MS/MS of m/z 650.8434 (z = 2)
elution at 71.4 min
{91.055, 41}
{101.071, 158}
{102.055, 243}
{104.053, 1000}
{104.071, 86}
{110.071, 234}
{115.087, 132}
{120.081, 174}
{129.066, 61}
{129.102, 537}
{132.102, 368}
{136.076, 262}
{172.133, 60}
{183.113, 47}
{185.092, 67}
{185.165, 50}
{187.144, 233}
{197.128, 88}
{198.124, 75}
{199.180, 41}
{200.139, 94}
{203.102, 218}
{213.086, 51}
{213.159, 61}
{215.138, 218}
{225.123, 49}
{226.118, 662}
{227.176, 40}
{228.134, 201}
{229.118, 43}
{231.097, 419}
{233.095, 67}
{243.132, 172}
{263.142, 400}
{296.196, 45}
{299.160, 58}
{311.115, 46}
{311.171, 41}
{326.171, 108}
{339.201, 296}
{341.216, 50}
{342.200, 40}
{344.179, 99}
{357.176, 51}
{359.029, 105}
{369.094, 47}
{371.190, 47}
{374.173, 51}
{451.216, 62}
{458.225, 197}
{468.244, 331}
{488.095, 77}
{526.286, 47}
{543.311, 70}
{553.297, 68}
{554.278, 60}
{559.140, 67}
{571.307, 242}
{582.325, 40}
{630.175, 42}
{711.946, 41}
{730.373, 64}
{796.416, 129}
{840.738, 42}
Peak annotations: {"Imm-Q": 101.071, "Imm-E": 102.055, "Imm-M": 104.053, "y1": 132.102, "a2": 203.102, "b2-18": 213.086, "b2": 231.097, "y2": 263.142, "b3-18": 326.171, "int LPQ": 339.201, "int LNL": 341.216, "b3": 344.179, "int ELN": 357.176, "int QLE": 371.190, "y3-18": 374.173, "b4": 458.225, "int PQLE": 468.244, "a5": 543.311, "b5-18": 553.297, "b5-17": 554.278, "b5": 571.307, "y6": 730.373, "b7": 796.416}
Putative peptide: TELNLPQLEML
Confidence in the match: near certain, 98%
Modified residues: none; Molecular formula: C57H97N13O19S; Precursor mass error: -1.7 ppm; Matched intensity: 51%; Cleavages seen: 7 of 10; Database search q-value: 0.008

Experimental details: Sample species: Homo sapiens. Recorded for this sample: material: kidney tumour tissue; clinical group: renal cell carcinoma; extract: HLA class I immunopeptides (W6/32 immunoprecipitation); fraction: 10. The peptides were analyzed without enzymatic digestion. The experiment used Q Exactive HF as its mass spectrometer.